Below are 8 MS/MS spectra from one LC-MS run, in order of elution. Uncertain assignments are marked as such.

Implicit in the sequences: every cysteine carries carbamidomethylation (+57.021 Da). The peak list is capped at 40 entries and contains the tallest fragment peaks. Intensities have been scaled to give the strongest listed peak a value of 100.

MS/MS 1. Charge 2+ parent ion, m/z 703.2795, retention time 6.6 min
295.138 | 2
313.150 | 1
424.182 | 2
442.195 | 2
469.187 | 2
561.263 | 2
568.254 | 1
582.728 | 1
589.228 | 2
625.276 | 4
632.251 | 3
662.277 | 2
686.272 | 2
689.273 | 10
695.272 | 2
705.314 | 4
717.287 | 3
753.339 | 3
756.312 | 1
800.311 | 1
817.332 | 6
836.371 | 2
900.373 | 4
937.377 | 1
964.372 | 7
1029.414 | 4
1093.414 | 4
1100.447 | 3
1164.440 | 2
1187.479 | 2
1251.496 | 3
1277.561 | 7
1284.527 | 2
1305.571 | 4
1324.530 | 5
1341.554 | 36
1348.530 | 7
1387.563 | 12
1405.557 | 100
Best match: GPSAEM[+15.9949]QGYMM[+31.9898]R (prob. 0.50); GPSAEM[+15.9949]QGYM[+31.9898]MR (prob. 0.40)
The fragments leave the site open.
Assignments (best match): {"295.14": "b4-H2O", "313.15": "b4", "424.18": "b5-H2O", "442.20": "b5", "469.19": "y3", "582.73": "y9(2+)", "589.23": "b6", "632.25": "y4", "689.27": "y5", "717.29": "b7", "800.31": "y6-NH3", "817.33": "y6", "900.37": "y7-CH4SO", "937.38": "b9", "964.37": "y7", "1029.41": "y8-CH4SO", "1093.41": "y8", "1100.45": "y9-CH4SO", "1164.44": "y9", "1187.48": "y10-CH4SO", "1251.50": "y10", "1284.53": "y11-CH4SO", "1348.53": "y11", "1405.56": "p"}

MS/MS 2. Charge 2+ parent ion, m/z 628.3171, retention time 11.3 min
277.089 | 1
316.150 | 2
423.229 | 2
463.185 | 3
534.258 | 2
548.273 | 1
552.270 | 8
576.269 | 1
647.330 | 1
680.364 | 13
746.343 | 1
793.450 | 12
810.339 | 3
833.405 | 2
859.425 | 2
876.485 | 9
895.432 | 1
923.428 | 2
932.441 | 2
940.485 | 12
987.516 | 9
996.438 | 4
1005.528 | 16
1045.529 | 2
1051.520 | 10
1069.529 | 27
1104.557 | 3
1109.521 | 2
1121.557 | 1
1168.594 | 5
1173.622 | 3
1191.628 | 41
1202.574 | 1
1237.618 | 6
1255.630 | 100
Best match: SVEM[+15.9949]LKEM[+31.9898]IK (prob. 0.90)
Calculated mass: 1254.6200 Da
Precursor error: -0.2 ppm
Intensity explained: 76%
Assignments: {"316.15": "b3", "423.23": "y3", "463.19": "b4", "534.26": "y4-H2O", "548.27": "a5", "552.27": "y4", "576.27": "b5", "680.36": "y5", "793.45": "y6", "833.41": "b7", "876.49": "y7-CH4SO", "932.44": "b8-CH4SO", "940.49": "y7", "996.44": "b8", "1005.53": "y8-CH4SO", "1045.53": "b9-CH4SO", "1051.52": "y8-H2O", "1069.53": "y8", "1109.52": "b9", "1168.59": "y9", "1255.63": "p"}

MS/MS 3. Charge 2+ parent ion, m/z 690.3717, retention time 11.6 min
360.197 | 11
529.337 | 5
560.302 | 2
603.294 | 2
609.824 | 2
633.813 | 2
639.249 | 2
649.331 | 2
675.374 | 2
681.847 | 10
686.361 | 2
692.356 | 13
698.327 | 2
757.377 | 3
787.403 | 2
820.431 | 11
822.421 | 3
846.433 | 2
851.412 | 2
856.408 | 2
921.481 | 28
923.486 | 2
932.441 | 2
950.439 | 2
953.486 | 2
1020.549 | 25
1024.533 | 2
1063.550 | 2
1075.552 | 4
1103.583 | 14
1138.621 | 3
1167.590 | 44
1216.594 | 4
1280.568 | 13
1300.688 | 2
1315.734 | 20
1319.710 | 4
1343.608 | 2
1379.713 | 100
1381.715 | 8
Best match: VIM[+15.9949]VTGD[-18.0106]HPITAK (prob. 0.35); another sequence or form (prob. 0.65)
Assignments: {"360.20": "b3", "529.34": "y5", "820.43": "y8", "851.41": "b8", "921.48": "y9", "1020.55": "y10", "1103.58": "y11-CH4SO", "1167.59": "y11"}

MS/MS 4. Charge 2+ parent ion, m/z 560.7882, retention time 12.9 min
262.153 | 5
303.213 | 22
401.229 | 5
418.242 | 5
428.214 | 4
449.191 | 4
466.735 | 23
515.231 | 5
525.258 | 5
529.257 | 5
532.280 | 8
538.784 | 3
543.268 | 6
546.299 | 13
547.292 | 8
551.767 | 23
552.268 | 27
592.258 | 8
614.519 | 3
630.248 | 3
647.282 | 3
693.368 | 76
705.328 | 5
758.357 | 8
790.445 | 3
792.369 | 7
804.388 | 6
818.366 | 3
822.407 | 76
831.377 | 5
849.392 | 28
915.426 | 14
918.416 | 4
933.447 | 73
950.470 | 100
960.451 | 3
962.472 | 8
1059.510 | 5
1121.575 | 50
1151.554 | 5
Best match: GIQEFQDKR (prob. 0.99)
Calculated mass: 1119.5673 Da
Precursor error: -4.8 ppm
Intensity explained: 61%
Assignments: {"303.21": "y2", "418.24": "y3", "428.21": "b4", "466.74": "y7-H2O(2+)", "532.28": "y8(2+)", "546.30": "y4", "693.37": "y5", "818.37": "b7", "822.41": "y6", "933.45": "y7-NH3", "950.47": "y7"}

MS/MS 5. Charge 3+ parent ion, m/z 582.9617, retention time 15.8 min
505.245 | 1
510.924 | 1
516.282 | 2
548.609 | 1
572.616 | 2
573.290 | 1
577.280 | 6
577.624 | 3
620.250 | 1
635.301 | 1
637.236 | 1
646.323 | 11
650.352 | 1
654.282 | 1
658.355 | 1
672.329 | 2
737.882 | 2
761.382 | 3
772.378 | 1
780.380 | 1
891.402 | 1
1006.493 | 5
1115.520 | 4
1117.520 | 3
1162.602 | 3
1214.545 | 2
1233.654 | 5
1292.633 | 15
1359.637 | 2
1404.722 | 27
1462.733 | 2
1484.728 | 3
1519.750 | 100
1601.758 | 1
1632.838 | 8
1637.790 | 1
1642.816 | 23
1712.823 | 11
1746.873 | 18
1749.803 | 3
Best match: NLDIERPT[+27.9949]YTNLNR (prob. 0.45); NLDIERPTYT[+27.9949]NLNR (prob. 0.40); another sequence or form (prob. 0.15)
The fragments leave the site open.
Assignments (best match): {"516.28": "y4", "573.29": "y9-NH3(2+)", "577.28": "p-NH3(3+)", "646.32": "y10(2+)", "1006.49": "y8", "1162.60": "y9", "1404.72": "y11", "1519.75": "y12", "1632.84": "y13", "1746.87": "p"}

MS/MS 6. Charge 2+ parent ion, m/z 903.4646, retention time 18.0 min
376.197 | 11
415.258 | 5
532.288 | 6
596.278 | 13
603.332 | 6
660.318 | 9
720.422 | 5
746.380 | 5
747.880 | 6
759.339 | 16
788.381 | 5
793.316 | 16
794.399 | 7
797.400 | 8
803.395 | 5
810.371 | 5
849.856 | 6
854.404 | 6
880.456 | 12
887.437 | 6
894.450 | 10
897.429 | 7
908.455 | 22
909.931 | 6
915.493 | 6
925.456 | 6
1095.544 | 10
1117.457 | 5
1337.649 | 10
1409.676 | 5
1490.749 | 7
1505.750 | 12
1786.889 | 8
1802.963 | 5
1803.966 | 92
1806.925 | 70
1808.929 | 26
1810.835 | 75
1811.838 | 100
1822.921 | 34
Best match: SITIAN[-17.0265]QTNCPLYVTK (prob. 0.20); SITIANQ[-17.0265]TNCPLYVTK (prob. 0.10); another sequence or form (prob. 0.70)
The fragments leave the site open.
Assignments (best match): {"415.26": "b4", "720.42": "y6", "794.40": "b8-H2O", "803.40": "y14(2+)", "880.46": "y7", "894.45": "p-H2O(2+)", "1095.54": "y9"}

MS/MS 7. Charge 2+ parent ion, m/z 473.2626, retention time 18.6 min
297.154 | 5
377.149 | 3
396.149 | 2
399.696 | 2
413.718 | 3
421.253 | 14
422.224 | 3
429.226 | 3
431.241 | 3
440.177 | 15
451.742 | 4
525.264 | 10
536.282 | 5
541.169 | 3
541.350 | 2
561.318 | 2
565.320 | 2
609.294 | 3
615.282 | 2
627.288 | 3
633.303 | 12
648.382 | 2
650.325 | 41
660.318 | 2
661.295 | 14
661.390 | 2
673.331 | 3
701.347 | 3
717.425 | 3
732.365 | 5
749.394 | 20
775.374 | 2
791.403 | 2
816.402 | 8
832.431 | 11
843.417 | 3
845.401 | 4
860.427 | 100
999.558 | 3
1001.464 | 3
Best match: LT[-18.0106]VNDFVR (prob. 0.90)
Calculated mass: 944.5080 Da
Precursor error: +2.8 ppm
Intensity explained: 37%
Assignments: {"297.15": "internal T[-18.0106]VN", "421.25": "y3", "525.26": "b5", "536.28": "y4", "633.30": "y5-NH3", "650.33": "y5", "732.37": "y6-NH3", "749.39": "y6", "832.43": "y7"}

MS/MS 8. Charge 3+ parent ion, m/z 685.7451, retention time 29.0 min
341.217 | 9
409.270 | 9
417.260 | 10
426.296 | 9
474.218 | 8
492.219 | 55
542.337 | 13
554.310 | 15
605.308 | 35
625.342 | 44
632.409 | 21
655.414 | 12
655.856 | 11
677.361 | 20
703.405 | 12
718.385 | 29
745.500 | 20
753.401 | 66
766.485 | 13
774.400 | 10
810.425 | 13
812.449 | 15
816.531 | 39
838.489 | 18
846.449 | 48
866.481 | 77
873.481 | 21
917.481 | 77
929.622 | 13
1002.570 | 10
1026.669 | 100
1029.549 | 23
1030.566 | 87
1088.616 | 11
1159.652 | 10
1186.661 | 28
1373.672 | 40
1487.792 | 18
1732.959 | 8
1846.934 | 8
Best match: [+27.9949]-RLQQAQLYPIAIFIKPK (prob. 0.75); another sequence or form (prob. 0.25)
Assignments: {"542.34": "internal PIAIF", "554.31": "b4", "625.34": "b5", "632.41": "y5", "655.41": "internal PIAIFI", "655.86": "b11(2+)", "703.41": "b12-H2O(2+)", "745.50": "y6", "753.40": "b6", "816.53": "y7", "838.49": "a7", "866.48": "b7", "929.62": "y8", "1026.67": "y9", "1029.55": "b8"}

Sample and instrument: The sample was sourced from Mus musculus. Camk2a+ excitatory neurons in mice were labelled in vivo with a cell-type-specific BONCAT tool (mutant PheRS expressed under Camk2a-Cre), brain regions were dissected, and labelled nascent proteins were enriched and analysed by LC-MS. These runs compare cortex from a BONCAT transgenic mouse with a wild-type background control to identify labelled neuronal proteins. Brain tissue sonicated in urea/SDS lysis buffer, lipid and nucleic acid removal, pre-clearing, enrichment of azide-labelled proteins on DBCO agarose beads, digestion, desalting; nanoElute C18 25 cm, 32 min gradient, timsTOF Pro DDA-PASEF. enzyme=trypsin. Spectrometer: timsTOF Pro.